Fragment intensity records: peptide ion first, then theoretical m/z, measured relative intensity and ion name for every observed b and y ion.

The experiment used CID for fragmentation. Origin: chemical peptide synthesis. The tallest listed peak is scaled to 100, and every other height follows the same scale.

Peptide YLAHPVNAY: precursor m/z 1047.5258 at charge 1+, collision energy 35
348.192: 1 <b(3)> / 367.161: 3 <y(3)> / 466.230: 1 <y(4)> / 485.251: 71 <b(4)> / 563.282: 65 <y(5)> / 582.303: 8 <b(5)> /
681.372: 25 <b(6)> / 700.341: 24 <y(6)> / 771.378: 22 <y(7)> / 795.415: 35 <b(7)> / 866.452: 100 <b(8)> / 884.462: 8 <y(8)>

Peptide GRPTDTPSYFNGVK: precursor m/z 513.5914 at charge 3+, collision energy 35
147.113: 1 <y(1)> / 209.126: 1 <y(4) 2+> / 214.130: 1 <b(2)> / 264.132: 1 <b(5) 2+> / 282.661: 1 <y(5) 2+> / 303.203: 3 <y(3)> /
311.183: 1 <b(3)> / 314.656: 41 <b(6) 2+> / 363.182: 17 <b(7) 2+> / 364.192: 9 <y(6) 2+> / 406.698: 26 <b(8) 2+> / 407.708: 1 <y(7) 2+> /
417.246: 5 <y(4)> / 456.235: 100 <y(8) 2+> / 488.230: 18 <b(9) 2+> / 506.759: 7 <y(9) 2+> / 527.257: 24 <b(5)> / 561.764: 7 <b(10) 2+> /
564.272: 29 <y(10) 2+> / 564.314: 29 <y(5)> / 614.796: 1 <y(11) 2+> / 618.786: 2 <b(11) 2+> / 628.305: 84 <b(6)> / 647.297: 3 <b(12) 2+> /
663.322: 2 <y(12) 2+> / 696.831: 17 <b(13) 2+> / 725.358: 1 <b(7)> / 727.377: 18 <y(6)> / 812.390: 3 <b(8)> / 814.409: 20 <y(7)> /
911.462: 12 <y(8)> / 975.453: 1 <b(9)> / 1012.510: 1 <y(9)>

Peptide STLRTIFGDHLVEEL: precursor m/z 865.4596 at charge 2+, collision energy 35
261.145: 1 <y(2)> / 390.187: 1 <y(3)> / 410.240: 1 <b(7) 2+> / 456.227: 1 <y(8) 2+> / 458.272: 2 <b(4)> / 489.255: 1 <y(4)> /
496.264: 1 <b(9) 2+> / 559.320: 2 <b(5)> / 564.793: 34 <b(10) 2+> / 586.303: 1 <y(10) 2+> / 602.340: 2 <y(5)> / 621.336: 45 <b(11) 2+> /
670.870: 55 <b(12) 2+> / 672.404: 9 <b(6)> / 714.878: 2 <y(12) 2+> / 735.391: 79 <b(13) 2+> / 739.398: 7 <y(6)> / 771.420: 3 <y(13) 2+> /
799.912: 100 <b(14) 2+> / 819.472: 14 <b(7)> / 854.425: 1 <y(7)> / 876.494: 3 <b(8)> / 911.447: 6 <y(8)> / 991.521: 21 <b(9)> /
1058.515: 6 <y(9)> / 1128.580: 12 <b(10)> / 1171.599: 1 <y(10)> / 1241.664: 14 <b(11)> / 1272.647: 2 <y(11)> / 1340.732: 8 <b(12)> /
1428.748: 1 <y(12)> / 1469.775: 1 <b(13)> / 1541.832: 1 <y(13)>

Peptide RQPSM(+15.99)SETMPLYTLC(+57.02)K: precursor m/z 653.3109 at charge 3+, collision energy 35
210.617: 1 <y(3) 2+> / 235.130: 1 <b(4) 2+> / 261.141: 1 <y(4) 2+> / 285.167: 2 <b(2)> / 307.143: 3 <y(2)> / 308.647: 1 <b(5) 2+> /
352.163: 1 <b(6) 2+> / 382.220: 1 <b(3)> / 399.215: 1 <y(6) 2+> / 416.685: 3 <b(7) 2+> / 420.228: 4 <y(3)> / 447.741: 65 <y(7) 2+> /
467.208: 16 <b(8) 2+> / 469.252: 2 <b(4)> / 513.262: 7 <y(8) 2+> / 521.275: 14 <y(4)> / 532.729: 86 <b(9) 2+> / 563.785: 5 <y(9) 2+> /
581.255: 7 <b(10) 2+> / 616.287: 5 <b(5)> / 628.307: 6 <y(10) 2+> / 637.797: 16 <b(11) 2+> / 684.339: 13 <y(5)> / 703.319: 2 <b(6)> /
719.329: 19 <b(12) 2+> / 745.340: 1 <y(12) 2+> / 769.853: 6 <b(13) 2+> / 788.856: 2 <y(13) 2+> / 797.423: 4 <y(6)> / 826.395: 5 <b(14) 2+> /
832.362: 5 <b(7)> / 837.383: 4 <y(14) 2+> / 894.475: 100 <y(7)> / 901.412: 1 <y(15) 2+> / 906.410: 10 <b(15) 2+> / 933.409: 7 <b(8)> /
1025.516: 4 <y(8)> / 1064.450: 23 <b(9)> / 1126.563: 5 <y(9)> / 1161.503: 1 <b(10)> / 1255.606: 1 <y(10)> / 1274.587: 1 <b(11)> /
1342.638: 1 <y(11)>

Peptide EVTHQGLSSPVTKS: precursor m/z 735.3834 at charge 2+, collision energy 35
229.118: 1 <b(2)> / 234.145: 8 <y(2)> / 330.166: 1 <b(3)> / 335.193: 23 <y(3)> / 353.193: 1 <y(7) 2+> / 383.198: 1 <b(7) 2+> /
434.261: 2 <y(4)> / 438.245: 1 <y(9) 2+> / 467.225: 16 <b(4)> / 470.230: 1 <b(9) 2+> / 502.275: 1 <y(10) 2+> / 518.757: 2 <b(10) 2+> /
531.314: 57 <y(5)> / 568.291: 4 <b(11) 2+> / 570.804: 47 <y(11) 2+> / 595.283: 34 <b(5)> / 618.346: 35 <y(6)> / 621.328: 71 <y(12) 2+> /
652.305: 11 <b(6)> / 670.862: 18 <y(13) 2+> / 682.862: 28 <b(13) 2+> / 705.378: 43 <y(7)> / 765.389: 35 <b(7)> / 818.462: 13 <y(8)> /
852.421: 21 <b(8)> / 875.483: 100 <y(9)> / 939.453: 32 <b(9)> / 1003.542: 44 <y(10)> / 1036.506: 2 <b(10)> / 1135.574: 77 <b(11)> /
1140.601: 13 <y(11)> / 1236.622: 38 <b(12)> / 1241.648: 9 <y(12)> / 1364.717: 1 <b(13)>

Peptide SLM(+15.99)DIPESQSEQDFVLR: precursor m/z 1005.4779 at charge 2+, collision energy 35
288.203: 1 <y(2)> / 348.159: 1 <b(3)> / 387.271: 1 <y(3)> / 463.186: 7 <b(4)> / 497.254: 1 <y(8) 2+> / 534.340: 2 <y(4)> /
561.283: 1 <y(9) 2+> / 576.270: 14 <b(5)> / 604.799: 1 <y(10) 2+> / 649.367: 2 <y(5)> / 669.320: 1 <y(11) 2+> / 673.323: 1 <b(6)> /
717.847: 3 <y(12) 2+> / 774.389: 2 <y(13) 2+> / 777.425: 3 <y(6)> / 802.365: 1 <b(7)> / 889.397: 1 <b(8)> / 905.420: 4 <y(15) 2+> /
906.468: 2 <y(7)> / 993.500: 6 <y(8)> / 1017.456: 1 <b(9)> / 1104.488: 1 <b(10)> / 1121.559: 3 <y(9)> / 1208.591: 7 <y(10)> /
1233.530: 1 <b(11)> / 1337.633: 1 <y(11)> / 1361.589: 2 <b(12)> / 1434.686: 100 <y(12)> / 1476.616: 1 <b(13)> / 1547.770: 1 <y(13)> /
1623.684: 1 <b(14)> / 1662.797: 2 <y(14)> / 1722.753: 2 <b(15)> / 1809.832: 1 <y(15)> / 1835.837: 2 <b(16)> / 1922.916: 1 <y(16)>

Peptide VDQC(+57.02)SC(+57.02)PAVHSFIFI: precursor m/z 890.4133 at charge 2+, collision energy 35
279.170: 8 <y(2)> / 343.161: 2 <b(3)> / 392.254: 3 <y(3)> / 467.263: 1 <y(8) 2+> / 503.192: 3 <b(4)> / 539.323: 1 <y(4)> /
577.740: 2 <b(10) 2+> / 590.224: 2 <b(5)> / 595.805: 1 <y(10) 2+> / 621.255: 2 <b(11) 2+> / 626.355: 1 <y(5)> / 639.321: 1 <y(11) 2+> /
694.790: 10 <b(12) 2+> / 719.336: 2 <y(12) 2+> / 750.255: 9 <b(6)> / 751.332: 79 <b(13) 2+> / 763.414: 18 <y(6)> / 783.366: 14 <y(13) 2+> /
824.866: 100 <b(14) 2+> / 840.879: 2 <y(14) 2+> / 847.307: 2 <b(7)> / 862.482: 6 <y(7)> / 918.344: 3 <b(8)> / 933.519: 1 <y(8)> /
1017.413: 12 <b(9)> / 1030.572: 28 <y(9)> / 1154.472: 3 <b(10)> / 1190.603: 5 <y(10)> / 1241.504: 2 <b(11)> / 1277.635: 6 <y(11)> /
1388.572: 14 <b(12)> / 1437.665: 4 <y(12)> / 1501.656: 34 <b(13)> / 1565.724: 1 <y(13)> / 1648.725: 1 <b(14)> / 1680.751: 1 <y(14)>

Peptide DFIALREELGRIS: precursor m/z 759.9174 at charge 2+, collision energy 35
219.134: 1 <y(2)> / 263.103: 3 <b(2)> / 375.235: 1 <y(3)> / 376.187: 3 <b(3)> / 402.217: 1 <y(7) 2+> / 423.229: 1 <b(7) 2+> /
432.257: 2 <y(4)> / 447.224: 2 <b(4)> / 480.267: 2 <y(8) 2+> / 544.293: 3 <b(9) 2+> / 545.341: 13 <y(5)> / 560.308: 1 <b(5)> /
572.328: 7 <y(10) 2+> / 650.854: 57 <b(11) 2+> / 674.383: 8 <y(6)> / 702.404: 100 <y(12) 2+> / 707.396: 39 <b(12) 2+> / 716.409: 25 <b(6)> /
803.426: 7 <y(7)> / 845.452: 6 <b(7)> / 959.527: 4 <y(8)> / 974.494: 14 <b(8)> / 1072.611: 1 <y(9)> / 1087.578: 4 <b(9)> /
1143.648: 1 <y(10)> / 1144.600: 3 <b(10)> / 1256.732: 1 <y(11)> / 1300.701: 1 <b(11)> / 1403.801: 1 <y(12)>